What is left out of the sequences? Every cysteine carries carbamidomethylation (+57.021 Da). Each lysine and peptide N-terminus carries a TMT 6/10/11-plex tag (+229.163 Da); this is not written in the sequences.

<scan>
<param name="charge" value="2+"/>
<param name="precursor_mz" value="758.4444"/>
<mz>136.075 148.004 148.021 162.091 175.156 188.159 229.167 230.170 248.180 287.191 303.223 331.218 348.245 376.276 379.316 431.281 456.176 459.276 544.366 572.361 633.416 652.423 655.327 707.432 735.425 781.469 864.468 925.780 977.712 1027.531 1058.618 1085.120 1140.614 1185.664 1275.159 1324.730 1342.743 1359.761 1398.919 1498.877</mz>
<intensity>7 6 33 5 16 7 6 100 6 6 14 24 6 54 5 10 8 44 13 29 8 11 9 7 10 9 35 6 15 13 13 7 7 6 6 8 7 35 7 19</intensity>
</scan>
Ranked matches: {"TQLYEYLK": 0.99}
Modifications: only the fixed ones
Molecular formula: C66[13C]8H116N12[15N]2O19
Calculated mass: 1514.8750 Da
Error: -0.5 ppm
Explained intensity: 63%
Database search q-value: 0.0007
Protein match: GRIP and coiled-coil domain-containing protein 2 (Gcc2, Q8CHG3)
Measured neutral mass: 1514.874 Da
Order not fixed by the main ion series: none
Explained peaks:
136.08	imm Y
230.17	cleaved tag
303.22	a1
331.22	b1
376.28	y1
431.28	a2
456.18	int(YEY)
459.28	b2
544.37	a3
572.36	b3
652.42	y3
707.43	a4
735.43	b4
781.47	y4
864.47	b5
1027.53	b6
1140.61	b7
1185.66	y7

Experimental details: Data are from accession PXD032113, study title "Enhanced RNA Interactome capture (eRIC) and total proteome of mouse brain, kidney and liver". Material from Mus musculus was analysed. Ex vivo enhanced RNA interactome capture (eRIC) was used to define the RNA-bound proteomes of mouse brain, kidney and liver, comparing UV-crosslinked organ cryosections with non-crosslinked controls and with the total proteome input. The sample: strain: C57BL/6J; genotype: wild type. Cleaved with trypsin. Analysis was carried out on Orbitrap Fusion Lumos.